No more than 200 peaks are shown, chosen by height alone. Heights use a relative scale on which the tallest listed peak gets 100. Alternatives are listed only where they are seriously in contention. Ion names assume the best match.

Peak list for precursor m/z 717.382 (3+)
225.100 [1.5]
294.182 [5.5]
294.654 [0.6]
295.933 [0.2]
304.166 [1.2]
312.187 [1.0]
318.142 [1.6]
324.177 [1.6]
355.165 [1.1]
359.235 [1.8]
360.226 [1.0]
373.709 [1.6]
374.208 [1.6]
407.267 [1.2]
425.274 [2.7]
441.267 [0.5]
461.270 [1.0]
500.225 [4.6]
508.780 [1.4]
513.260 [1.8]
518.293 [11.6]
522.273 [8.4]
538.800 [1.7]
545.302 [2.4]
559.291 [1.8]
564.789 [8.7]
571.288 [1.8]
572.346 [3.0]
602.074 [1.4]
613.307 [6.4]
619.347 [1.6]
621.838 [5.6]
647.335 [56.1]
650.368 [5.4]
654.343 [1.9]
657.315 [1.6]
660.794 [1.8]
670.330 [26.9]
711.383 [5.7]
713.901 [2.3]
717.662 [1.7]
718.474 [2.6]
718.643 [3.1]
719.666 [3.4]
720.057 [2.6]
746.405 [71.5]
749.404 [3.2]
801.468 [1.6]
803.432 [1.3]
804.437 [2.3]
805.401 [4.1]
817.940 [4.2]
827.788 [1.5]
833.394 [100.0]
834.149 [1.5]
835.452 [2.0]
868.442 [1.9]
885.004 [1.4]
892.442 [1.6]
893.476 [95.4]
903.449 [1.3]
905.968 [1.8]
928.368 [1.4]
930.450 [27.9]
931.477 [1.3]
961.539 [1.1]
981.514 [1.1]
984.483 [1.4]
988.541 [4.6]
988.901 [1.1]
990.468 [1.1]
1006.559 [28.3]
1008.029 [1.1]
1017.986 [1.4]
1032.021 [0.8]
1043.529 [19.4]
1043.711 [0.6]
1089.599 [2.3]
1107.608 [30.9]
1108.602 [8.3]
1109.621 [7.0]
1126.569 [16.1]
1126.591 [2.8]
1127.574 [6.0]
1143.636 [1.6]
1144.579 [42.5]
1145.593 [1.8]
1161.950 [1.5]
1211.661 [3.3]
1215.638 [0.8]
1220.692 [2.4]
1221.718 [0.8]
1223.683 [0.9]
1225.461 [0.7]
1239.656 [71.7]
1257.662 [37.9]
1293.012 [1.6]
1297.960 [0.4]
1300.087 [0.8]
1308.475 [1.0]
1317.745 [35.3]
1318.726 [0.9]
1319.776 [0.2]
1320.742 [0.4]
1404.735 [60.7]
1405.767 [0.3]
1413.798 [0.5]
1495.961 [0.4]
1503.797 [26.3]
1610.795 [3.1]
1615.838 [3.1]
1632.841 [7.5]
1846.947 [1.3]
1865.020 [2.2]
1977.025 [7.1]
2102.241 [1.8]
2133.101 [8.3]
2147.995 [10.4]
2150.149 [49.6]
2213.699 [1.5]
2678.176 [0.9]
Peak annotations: 304.166 [y2]; 518.293 [y3]; 647.335 [y4]; 324.177 [y4 2+]; 746.405 [y5]; 373.709 [y5 2+]; 893.476 [y6]; 1006.559 [y7]; 1107.608 [y8]; 1220.692 [y9]; 1317.745 [y10]; 225.100 [b2]; 500.225 [b4]; 613.307 [b5]; 670.330 [b6]; 833.394 [b7]; 930.450 [b8]; 1043.529 [b9]; 522.273 [b9 2+]; 1144.579 [b10]; 1257.662 [b11]; 1404.735 [b12]; 1503.797 [b13]; 1632.841 [b14]; 988.541 [y7-H2O]; 1089.599 [y8-H2O]; 545.302 [y8-H2O 2+]; 650.368 [y10-H2O 2+]; 513.260 [b9-H2O 2+]; 1126.569 [b10-H2O]; 1239.656 [b11-H2O]; 1615.838 [b14-NH3]; 805.401 [a7]; 711.383 [p-H2O 3+]; 318.142 [int GYP]; 360.226 [int LFV]; 374.208 [int YPI]; 425.274 [int PITL]; 572.346 [int PITLF]; 1108.602 [y8 iso1]; 1127.574 [b10-H2O iso1]; 1145.593 [b10 iso1]
Sequence: HSQFIGYPITLFVEK(+86.04)ER
Conf.: 90%
Runners-up: none
Modified residues: hydroxyisobutyrylation on K15; Source protein: Heat shock protein HSP 90-alpha (Hsp90aa1, P07901); Location: 210-226; Order not fixed by the main ion series: H1-S2, Q3-F4, E16-R17

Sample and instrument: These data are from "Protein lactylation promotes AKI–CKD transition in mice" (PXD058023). The sample material stems from Mus musculus. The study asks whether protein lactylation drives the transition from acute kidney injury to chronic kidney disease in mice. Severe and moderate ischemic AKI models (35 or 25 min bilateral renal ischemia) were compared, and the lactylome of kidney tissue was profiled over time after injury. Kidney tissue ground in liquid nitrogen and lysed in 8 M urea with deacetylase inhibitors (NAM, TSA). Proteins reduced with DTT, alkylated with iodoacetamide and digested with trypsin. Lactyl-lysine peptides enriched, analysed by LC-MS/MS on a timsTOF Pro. The peptides come from proteins digested with trypsin. The peptides were measured on timsTOF Pro. Multiply charged fragments may be listed at their singly charged m/z, since the data were charge-deconvoluted.